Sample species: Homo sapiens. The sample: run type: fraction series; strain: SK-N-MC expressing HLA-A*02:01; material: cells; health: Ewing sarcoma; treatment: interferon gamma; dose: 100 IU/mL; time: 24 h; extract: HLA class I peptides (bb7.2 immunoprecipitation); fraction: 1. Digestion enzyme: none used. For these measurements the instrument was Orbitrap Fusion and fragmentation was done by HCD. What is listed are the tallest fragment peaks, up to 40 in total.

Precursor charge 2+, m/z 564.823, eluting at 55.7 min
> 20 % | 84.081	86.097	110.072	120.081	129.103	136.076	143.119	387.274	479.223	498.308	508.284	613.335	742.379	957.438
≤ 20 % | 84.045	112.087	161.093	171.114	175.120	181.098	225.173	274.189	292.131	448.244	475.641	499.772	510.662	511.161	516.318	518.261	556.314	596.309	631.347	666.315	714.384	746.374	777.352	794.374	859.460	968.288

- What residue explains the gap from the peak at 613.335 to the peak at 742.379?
  The spacing comes out at 129.044. That corresponds to glutamate (E), residue mass 129.043.

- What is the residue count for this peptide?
  Peptide length = 9 residues.

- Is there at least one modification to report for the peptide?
  No.

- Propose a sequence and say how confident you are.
  RLIDDEVRI
Probability correct: 0.99
Also possible: n/a

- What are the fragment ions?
  y3 (387.274), y4 (516.318), y5 (631.347), y6 (746.374), y7 (859.460), b4 (498.308), b5 (613.335), b6 (742.379), b5-NH3 (596.309), a6 (714.384), p-NH3(2+) (556.314), imm E-H2O (84.045), imm L/I (86.097), imm R-NH3 (112.087)

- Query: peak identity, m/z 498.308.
  m/z 498.308 is due to b4, that is, the first 4 residues (RLID), charge 1+.

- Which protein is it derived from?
  Mitochondrial inner membrane m-AAA protease component AFG3L2 (AFG3L2, Q9Y4W6), residues 695 to 703.

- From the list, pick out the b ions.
  b4, b5 and b6.

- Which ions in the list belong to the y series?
  y3, y4, y5, y6 and y7.